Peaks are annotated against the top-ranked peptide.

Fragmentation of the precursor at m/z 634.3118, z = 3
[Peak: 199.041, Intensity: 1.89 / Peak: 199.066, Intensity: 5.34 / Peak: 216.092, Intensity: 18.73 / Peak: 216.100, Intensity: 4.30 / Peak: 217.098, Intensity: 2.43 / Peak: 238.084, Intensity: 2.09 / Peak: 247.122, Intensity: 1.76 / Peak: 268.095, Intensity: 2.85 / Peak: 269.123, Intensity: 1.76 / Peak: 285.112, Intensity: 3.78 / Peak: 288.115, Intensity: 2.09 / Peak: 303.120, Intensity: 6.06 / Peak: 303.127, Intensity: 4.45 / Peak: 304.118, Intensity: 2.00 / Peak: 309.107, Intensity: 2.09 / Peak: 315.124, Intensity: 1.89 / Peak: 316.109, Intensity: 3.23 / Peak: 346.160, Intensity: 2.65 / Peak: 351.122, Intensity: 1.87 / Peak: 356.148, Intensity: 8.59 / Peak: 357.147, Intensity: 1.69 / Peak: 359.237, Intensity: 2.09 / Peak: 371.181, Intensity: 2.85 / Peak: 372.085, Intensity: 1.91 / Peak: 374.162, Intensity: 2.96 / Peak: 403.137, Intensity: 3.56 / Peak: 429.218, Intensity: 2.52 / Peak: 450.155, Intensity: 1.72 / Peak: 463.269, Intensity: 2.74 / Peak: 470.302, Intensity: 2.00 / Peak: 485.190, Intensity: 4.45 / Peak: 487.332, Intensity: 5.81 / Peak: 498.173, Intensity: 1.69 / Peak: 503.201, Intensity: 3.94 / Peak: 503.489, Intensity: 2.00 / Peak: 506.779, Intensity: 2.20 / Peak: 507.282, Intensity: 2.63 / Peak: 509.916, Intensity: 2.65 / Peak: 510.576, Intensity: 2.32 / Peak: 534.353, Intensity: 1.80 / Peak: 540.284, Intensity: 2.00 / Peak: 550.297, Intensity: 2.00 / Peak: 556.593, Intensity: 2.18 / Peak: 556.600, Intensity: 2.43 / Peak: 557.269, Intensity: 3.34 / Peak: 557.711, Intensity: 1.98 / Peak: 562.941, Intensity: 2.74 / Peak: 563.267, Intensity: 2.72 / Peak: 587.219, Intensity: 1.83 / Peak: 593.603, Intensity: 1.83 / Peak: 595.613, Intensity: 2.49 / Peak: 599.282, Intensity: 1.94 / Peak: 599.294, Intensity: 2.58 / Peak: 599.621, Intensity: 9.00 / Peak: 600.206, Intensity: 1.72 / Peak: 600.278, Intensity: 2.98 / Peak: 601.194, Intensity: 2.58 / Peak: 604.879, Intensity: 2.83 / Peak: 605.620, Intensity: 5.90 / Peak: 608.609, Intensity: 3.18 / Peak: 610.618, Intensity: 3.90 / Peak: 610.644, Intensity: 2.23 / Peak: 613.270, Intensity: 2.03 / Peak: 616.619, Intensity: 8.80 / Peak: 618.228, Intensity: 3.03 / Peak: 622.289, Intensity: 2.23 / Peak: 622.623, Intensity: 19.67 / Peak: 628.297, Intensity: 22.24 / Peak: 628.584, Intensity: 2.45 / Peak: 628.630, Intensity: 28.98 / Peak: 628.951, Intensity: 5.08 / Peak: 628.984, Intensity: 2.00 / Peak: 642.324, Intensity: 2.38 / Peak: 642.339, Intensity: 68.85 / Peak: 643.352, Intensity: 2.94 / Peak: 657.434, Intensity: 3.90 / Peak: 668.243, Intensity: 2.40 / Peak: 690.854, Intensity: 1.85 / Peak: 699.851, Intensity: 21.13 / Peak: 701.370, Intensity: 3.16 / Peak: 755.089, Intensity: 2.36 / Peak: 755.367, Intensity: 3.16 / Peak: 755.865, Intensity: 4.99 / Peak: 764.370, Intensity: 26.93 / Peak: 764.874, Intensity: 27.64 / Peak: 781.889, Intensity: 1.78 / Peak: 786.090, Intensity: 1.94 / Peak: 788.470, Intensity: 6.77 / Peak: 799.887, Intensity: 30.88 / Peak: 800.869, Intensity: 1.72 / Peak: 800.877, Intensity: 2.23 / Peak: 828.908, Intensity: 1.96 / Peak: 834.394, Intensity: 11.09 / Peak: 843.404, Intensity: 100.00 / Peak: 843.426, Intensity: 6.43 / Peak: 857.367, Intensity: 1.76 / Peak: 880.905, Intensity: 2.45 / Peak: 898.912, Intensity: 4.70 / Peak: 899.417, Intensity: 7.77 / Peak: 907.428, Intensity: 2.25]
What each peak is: b2-NH3 = 199.066, b2 = 216.100, b3-H2O = 285.112, int. SAE = 288.115, b3 = 303.127, int. AED = 316.109, b4-H2O = 356.148, y3 = 359.237, b4 = 374.162, y8 2+ = 463.269, y4-NH3 = 470.302, b5-H2O = 485.190, y4 = 487.332, b5 = 503.201, y9 2+ = 506.779, y9 2+ 13C = 507.282, y10 2+ = 550.297, b6-H2O = 600.206, b6-NH3 = 601.194, b6 = 618.228, p-H2O 3+ = 628.297, p-NH3 3+ = 628.630, y12 2+ = 642.339, y6 = 657.434, y13-H2O 2+ = 690.854, y13 2+ = 699.851, y14-H2O 2+ = 755.367, y14-NH3 2+ = 755.865, y14 2+ = 764.370, y14 2+ 13C = 764.874, y7 = 788.470, y15 2+ = 799.887, y16-H2O 2+ = 834.394, y16 2+ = 843.404, y17-NH3 2+ = 898.912, y17-NH3 2+ 13C = 899.417, y17 2+ = 907.428
Top candidate: SQSAEDPSSSHMGIKIRA, 99%
Elemental formula: C77H129N25O29S
Monoisotopic mass: 1899.9109 Da
Error: +1.4 ppm
Bond coverage: 13 of 17
Source protein: Seminal vesicle secretory protein 5 (Svs5, P30933)
Observed mass: 1899.914 Da
Residues the ladder does not order: P7-S8, G13-I14, I16-A18

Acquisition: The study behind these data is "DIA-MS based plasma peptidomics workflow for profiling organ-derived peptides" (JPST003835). The sample was prepared from Mus musculus. The sample: material: muscle; extract: endogenous peptide extract. The workflow contained no protease digestion step. Note that the instrument was timsTOF HT.